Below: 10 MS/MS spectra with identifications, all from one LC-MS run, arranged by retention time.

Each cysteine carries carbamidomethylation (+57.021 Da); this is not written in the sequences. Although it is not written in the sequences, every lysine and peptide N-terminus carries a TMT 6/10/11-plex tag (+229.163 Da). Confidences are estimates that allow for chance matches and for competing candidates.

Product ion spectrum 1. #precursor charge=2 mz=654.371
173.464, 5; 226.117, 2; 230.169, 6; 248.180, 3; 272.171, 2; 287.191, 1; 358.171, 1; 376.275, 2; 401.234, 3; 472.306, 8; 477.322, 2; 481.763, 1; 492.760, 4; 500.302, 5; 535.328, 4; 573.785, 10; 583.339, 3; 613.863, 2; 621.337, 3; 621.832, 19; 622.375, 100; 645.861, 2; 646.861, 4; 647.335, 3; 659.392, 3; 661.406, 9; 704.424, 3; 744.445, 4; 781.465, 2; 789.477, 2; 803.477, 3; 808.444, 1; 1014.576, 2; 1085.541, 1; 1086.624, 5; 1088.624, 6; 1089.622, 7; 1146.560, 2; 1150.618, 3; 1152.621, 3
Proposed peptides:
  GNVM(ox)PSTK: fairly confident, 90%
Monoisotopic mass: 1306.7321 Da
Intensity explained: 59%
Cleavages seen: 6 of 7
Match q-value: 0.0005
Source protein: Uncharacterized protein (CTHT_0029880, G0S8H3)
Location: 423-430
Interpreted peaks: whole tag 230.169, b1 287.191, y1 376.275, b2 401.234, a3 472.306, y2 477.322, b3 500.302, b4-CH4SO 583.339, prec-CH4SO^2 622.375, prec-NH3^2 645.861, b4 647.335, y4 661.406, y5-CH4SO 744.445, y5 808.444

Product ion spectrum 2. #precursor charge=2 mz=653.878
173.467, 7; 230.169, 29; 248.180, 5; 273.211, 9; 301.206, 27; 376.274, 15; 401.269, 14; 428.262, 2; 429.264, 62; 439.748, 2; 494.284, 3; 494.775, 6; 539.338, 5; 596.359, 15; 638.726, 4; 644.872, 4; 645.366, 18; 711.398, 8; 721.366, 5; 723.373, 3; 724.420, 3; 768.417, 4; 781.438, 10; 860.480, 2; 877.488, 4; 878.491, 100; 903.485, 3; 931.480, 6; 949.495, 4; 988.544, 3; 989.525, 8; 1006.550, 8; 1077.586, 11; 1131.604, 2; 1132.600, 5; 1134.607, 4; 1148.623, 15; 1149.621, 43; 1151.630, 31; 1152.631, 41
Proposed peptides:
  AQPGQGYK: confident, 99%
Monoisotopic mass: 1305.7447 Da
Intensity explained: 63%
Cleavages seen: 7 of 7
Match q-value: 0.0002
Source protein: RNA binding protein (CTHT_0023360, G0S4S5)
Location: 930-937
Interpreted peaks: whole tag 230.169, a1 273.211, b1 301.206, y1 376.274, a2 401.269, b2 429.264, y6^2 439.748, y2 539.338, y3 596.359, prec-H2O^2 644.872, prec-NH3^2 645.366, b5 711.398, y4 724.420, b6 768.417, y5 781.438, y6 878.491, a7 903.485, b7 931.480, y7-NH3 989.525, y7 1006.550

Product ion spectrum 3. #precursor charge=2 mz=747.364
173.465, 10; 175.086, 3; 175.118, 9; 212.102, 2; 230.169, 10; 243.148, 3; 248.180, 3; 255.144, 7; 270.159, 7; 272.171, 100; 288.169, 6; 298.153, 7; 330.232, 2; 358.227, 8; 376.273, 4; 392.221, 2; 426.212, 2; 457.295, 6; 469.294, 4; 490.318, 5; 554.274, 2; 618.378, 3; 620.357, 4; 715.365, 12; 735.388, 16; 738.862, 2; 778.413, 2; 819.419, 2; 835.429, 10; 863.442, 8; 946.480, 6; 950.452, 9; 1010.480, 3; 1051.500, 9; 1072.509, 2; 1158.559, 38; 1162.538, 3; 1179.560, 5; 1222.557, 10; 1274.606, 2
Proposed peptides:
  QVYDQM(ox)PDPR: confident, 99%
Monoisotopic mass: 1492.7183 Da
Intensity explained: 68%
Cleavages seen: 8 of 9
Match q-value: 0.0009
Source protein: NADH-ubiquinone oxidoreductase-like protein (CTHT_0046020, G0S9I6)
Location: 153-162
Interpreted peaks: y1 175.118, whole tag 230.169, y2-NH3 255.144, y2 272.171, a1 330.232, b1 358.227, b2 457.295, b3 620.357, prec-CH4SO^2 715.365, b4 735.388, b5 863.442, b6-CH4SO 946.480, b6 1010.480, b8-CH4SO 1158.559, b8 1222.557

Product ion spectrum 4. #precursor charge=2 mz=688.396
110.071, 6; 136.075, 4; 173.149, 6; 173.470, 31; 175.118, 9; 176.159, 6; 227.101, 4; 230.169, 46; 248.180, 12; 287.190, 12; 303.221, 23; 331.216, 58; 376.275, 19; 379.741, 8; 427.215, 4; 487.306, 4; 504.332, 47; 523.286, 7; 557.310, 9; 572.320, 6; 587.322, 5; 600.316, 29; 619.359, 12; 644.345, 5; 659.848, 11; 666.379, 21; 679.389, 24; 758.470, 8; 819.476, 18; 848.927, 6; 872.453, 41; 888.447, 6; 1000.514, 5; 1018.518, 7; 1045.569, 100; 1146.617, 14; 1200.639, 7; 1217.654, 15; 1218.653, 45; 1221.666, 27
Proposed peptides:
  TPESLDQK: confident, 99%
Monoisotopic mass: 1374.7760 Da
Intensity explained: 59%
Cleavages seen: 6 of 7
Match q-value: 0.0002
Source protein: 2,5-diamino-6-ribosylamino-4(3H)-pyrimidinone 5'-phosphate reductase (CTHT_0033310, G0S5K8)
Location: 842-849
Interpreted peaks: internal PE 227.101, whole tag 230.169, a1 303.221, b1 331.216, y1 376.275, internal PESL 427.215, y2-NH3 487.306, y2 504.332, y7^2 523.286, b3 557.310, y3 619.359, b4 644.345, prec-H2O^2 679.389, y5 819.476, b6 872.453, b7 1000.514, y7 1045.569

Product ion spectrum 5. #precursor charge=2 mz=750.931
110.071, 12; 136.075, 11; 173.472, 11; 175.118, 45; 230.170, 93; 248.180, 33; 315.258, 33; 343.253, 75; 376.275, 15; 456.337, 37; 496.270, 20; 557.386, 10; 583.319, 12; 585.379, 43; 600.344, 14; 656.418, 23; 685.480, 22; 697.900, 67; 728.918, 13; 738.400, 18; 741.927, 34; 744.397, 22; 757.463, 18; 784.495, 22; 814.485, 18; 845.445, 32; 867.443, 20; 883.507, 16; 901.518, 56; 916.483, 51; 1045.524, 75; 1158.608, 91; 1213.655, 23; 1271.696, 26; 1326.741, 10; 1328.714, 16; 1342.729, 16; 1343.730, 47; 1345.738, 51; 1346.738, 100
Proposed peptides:
  LIEATGSPSGAIR: confident, 99%
Monoisotopic mass: 1499.8510 Da
Intensity explained: 62%
Cleavages seen: 9 of 12
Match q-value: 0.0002
Source protein: Peptidyl-prolyl cis-trans isomerase (CTHT_0055370, G0SBZ8)
Location: 204-216
Interpreted peaks: y1 175.118, whole tag 230.170, a1 315.258, b1 343.253, b2 456.337, a3 557.386, y6-NH3 583.319, b3 585.379, y6 600.344, b4 656.418, prec-H2O^2 741.927, y8 744.397, b5 757.463, b6 814.485, y9 845.445, b7-H2O 883.507, b7 901.518, y10 916.483, y11 1045.524, y12 1158.608, b11 1213.655, b12 1326.741

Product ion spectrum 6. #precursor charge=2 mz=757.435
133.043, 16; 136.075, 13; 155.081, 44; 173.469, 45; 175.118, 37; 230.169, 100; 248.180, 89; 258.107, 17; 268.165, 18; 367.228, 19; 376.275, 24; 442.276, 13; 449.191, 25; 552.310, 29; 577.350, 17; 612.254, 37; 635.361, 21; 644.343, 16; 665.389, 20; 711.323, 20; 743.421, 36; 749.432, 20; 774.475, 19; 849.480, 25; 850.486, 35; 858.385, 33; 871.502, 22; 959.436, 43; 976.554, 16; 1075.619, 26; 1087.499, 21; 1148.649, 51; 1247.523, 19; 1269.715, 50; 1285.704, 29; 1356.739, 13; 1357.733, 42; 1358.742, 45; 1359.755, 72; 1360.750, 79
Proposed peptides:
  HGQIPLSTYLR: fairly confident, 90%
Monoisotopic mass: 1512.8616 Da
Intensity explained: 18%
Cleavages seen: 4 of 10
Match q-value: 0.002
Source protein: 60S ribosomal protein l21-like protein (CTHT_0011760, G0S0Z3)
Location: 22-32
Interpreted peaks: Imm-Y 136.075, y1 175.118, whole tag 230.169, b1 367.228, b3 552.310, b4 665.389, y7 849.480

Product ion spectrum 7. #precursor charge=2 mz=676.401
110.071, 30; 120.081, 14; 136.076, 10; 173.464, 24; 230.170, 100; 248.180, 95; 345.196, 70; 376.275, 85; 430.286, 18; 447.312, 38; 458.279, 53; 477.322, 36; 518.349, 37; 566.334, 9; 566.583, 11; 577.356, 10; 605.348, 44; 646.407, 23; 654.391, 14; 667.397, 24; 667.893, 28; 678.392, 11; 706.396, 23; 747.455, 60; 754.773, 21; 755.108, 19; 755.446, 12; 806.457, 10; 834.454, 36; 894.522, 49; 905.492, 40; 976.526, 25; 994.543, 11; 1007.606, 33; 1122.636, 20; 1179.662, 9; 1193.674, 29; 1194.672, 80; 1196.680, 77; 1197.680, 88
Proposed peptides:
  DLFTQAAK: confident, 99%
Monoisotopic mass: 1350.7913 Da
Intensity explained: 57%
Cleavages seen: 7 of 7
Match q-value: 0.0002
Source protein: non-specific serine/threonine protein kinase (CTHT_0045140, G0S9A6)
Location: 263-270
Interpreted peaks: Imm-F 120.081, whole tag 230.170, b1 345.196, y1 376.275, a2 430.286, y2 447.312, b2 458.279, y3 518.349, a3 577.356, b3 605.348, y4 646.407, prec-H2O^2 667.397, prec-NH3^2 667.893, b4 706.396, y5 747.455, a5 806.457, b5 834.454, y6 894.522, b6 905.492, b7 976.526, y7 1007.606

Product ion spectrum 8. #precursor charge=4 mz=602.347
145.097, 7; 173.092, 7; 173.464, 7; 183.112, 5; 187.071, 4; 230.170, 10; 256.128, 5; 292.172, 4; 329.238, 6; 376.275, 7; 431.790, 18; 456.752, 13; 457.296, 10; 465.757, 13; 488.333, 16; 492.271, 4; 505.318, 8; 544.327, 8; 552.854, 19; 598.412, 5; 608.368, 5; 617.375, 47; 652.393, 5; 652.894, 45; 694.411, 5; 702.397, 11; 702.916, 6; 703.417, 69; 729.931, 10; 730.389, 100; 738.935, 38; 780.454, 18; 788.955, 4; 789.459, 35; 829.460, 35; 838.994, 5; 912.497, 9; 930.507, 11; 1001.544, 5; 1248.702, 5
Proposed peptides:
  VQSGEVTATAEEIKEK: confident, 99%
Monoisotopic mass: 2405.3622 Da
Intensity explained: 88%
Cleavages seen: 14 of 15
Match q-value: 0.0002
Source protein: Iron-sulfur cluster biogenesis chaperone, mitochondrial (CTHT_0033740, G0S5V3)
Location: 613-628
Interpreted peaks: internal TA-CO 145.097, internal TA 173.092, internal GE 187.071, whole tag 230.170, b1 329.238, y1 376.275, y3^2 431.790, b2 457.296, y4^2 488.333, y2 505.318, b3 544.327, y5^2 552.854, y6-H2O^2 608.368, y6^2 617.375, y7^2 652.894, y8-H2O^2 694.411, a5 702.397, y8^2 703.417, y9-H2O^2 729.931, b5 730.389, y9^2 738.935, y10-H2O^2 780.454, y10^2 789.459, b6 829.460, y11^2 838.994, b7-H2O 912.497, b7 930.507, b8 1001.544

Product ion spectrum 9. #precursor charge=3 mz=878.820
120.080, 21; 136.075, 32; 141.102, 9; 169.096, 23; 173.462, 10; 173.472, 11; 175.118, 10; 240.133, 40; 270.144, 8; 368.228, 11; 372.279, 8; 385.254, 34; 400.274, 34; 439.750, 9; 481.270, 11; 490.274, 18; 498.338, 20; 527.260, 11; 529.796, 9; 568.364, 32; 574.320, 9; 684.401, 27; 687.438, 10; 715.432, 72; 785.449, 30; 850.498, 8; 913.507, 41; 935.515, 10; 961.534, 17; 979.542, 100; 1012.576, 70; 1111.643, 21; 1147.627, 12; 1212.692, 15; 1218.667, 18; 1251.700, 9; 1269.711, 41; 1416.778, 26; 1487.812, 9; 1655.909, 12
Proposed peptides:
  GIPAFYTPAAFGTVVQTGELPLR: confident, 99%
Monoisotopic mass: 2633.4420 Da
Intensity explained: 88%
Cleavages seen: 16 of 22
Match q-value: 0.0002
Source protein: Succinyl-CoA:3-ketoacid-coenzyme A transferase (CTHT_0017510, G0S2K1)
Location: 151-173
Interpreted peaks: Imm-F 120.080, Imm-Y 136.075, internal PA-CO 141.102, internal PA 169.096, y1 175.118, internal PAA 240.133, internal TPA 270.144, y3-NH3 368.228, a2 372.279, y3 385.254, b2 400.274, y4 498.338, b4 568.364, y6 684.401, a5 687.438, b5 715.432, y7 785.449, y8 913.507, b7-H2O 961.534, b7 979.542, y9 1012.576, y10 1111.643, b9 1147.627, y11 1212.692, b10 1218.667, y12-H2O 1251.700, y12 1269.711, y13 1416.778, y14 1487.812, y16 1655.909

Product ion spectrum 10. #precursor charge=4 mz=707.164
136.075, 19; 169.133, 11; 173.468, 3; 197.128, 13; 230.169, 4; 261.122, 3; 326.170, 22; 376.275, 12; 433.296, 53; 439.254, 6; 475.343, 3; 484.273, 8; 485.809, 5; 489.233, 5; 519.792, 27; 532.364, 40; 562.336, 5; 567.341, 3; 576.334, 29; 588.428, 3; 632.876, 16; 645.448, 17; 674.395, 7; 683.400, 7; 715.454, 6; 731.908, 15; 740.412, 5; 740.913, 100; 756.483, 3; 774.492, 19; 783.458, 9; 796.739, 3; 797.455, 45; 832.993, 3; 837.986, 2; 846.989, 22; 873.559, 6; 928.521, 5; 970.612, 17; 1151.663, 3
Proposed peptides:
  TLTAVHDAILTDLVYPVEIVGK: confident, 99%
Monoisotopic mass: 2824.6356 Da
Intensity explained: 94%
Cleavages seen: 16 of 21
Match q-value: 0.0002
Source protein: 40S ribosomal protein S7 (CTHT_0021240, G0S8C4)
Location: 127-148
Interpreted peaks: Imm-Y 136.075, internal PV-CO 169.133, internal PV 197.128, whole tag 230.169, internal YP 261.122, internal PVE 326.170, y1 376.275, y2 433.296, internal PVEI 439.254, b7^2 484.273, y7^2 485.809, internal YPVE 489.233, b8^2 519.792, y3 532.364, y8^2 567.341, b9^2 576.334, b10^2 632.876, y4 645.448, b11-H2O^2 674.395, b11^2 683.400, b5 715.454, b12-H2O^2 731.908, b12^2 740.913, y5-H2O 756.483, y5 774.492, b13^2 797.455, b14^2 846.989, y6 873.559, b15^2 928.521, y7 970.612, b9 1151.663

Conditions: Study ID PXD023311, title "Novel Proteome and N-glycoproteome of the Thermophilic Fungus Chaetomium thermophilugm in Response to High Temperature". Origin (species): Thermochaetoides thermophila. The sample was digested using trypsin. Spectra were recorded on Q Exactive Plus using HCD fragmentation.